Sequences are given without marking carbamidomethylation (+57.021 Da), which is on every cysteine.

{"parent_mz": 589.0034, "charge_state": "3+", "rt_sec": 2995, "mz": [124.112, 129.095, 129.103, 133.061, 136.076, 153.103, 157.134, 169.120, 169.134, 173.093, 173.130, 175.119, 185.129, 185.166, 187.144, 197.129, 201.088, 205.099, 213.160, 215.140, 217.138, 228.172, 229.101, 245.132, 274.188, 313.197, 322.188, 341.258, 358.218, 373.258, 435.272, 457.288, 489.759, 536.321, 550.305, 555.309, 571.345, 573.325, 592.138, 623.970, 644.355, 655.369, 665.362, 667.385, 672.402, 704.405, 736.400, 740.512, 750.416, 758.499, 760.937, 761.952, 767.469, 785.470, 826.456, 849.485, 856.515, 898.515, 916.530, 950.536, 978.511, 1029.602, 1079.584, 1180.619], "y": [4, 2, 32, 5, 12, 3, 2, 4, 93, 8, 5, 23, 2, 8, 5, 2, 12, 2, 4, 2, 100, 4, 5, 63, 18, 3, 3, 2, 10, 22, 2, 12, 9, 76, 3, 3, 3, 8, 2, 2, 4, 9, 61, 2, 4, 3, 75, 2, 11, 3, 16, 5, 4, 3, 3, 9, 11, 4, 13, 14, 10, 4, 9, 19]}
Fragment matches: 175.119 y1; 274.188 y2; 373.258 y3; 536.321 y4; 665.362 y5; 736.400 y6; 849.485 y7; 950.536 y8; 1079.584 y9; 1180.619 y10; 704.405 y12++; 760.937 y13++; 826.456 y14++; 245.132 b2; 358.218 b3; 457.288 b4; 916.530 b8; 1029.602 b9; 898.515 b8-H2O; 217.138 a2; 157.134 internal-LA-CO; 173.093 internal-AE-CO; 185.129 internal-LA; 185.166 internal-LV-CO; 187.144 internal-TL-CO; 197.129 internal-TL-H2O; 201.088 internal-AE; 213.160 internal-LV; 215.140 internal-TL; 228.172 internal-VK; 341.258 internal-LVK; 136.076 imm Y
Assignment: IMLVKTETLAEYVVR
Probability correct: 99%
Precursor error: +1.6 ppm
Protein's organism: Homo sapiens

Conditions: Sampled organism(s): Homo sapiens. Peptides were generated by digestion with trypsin. Peptide fragmentation: HCD.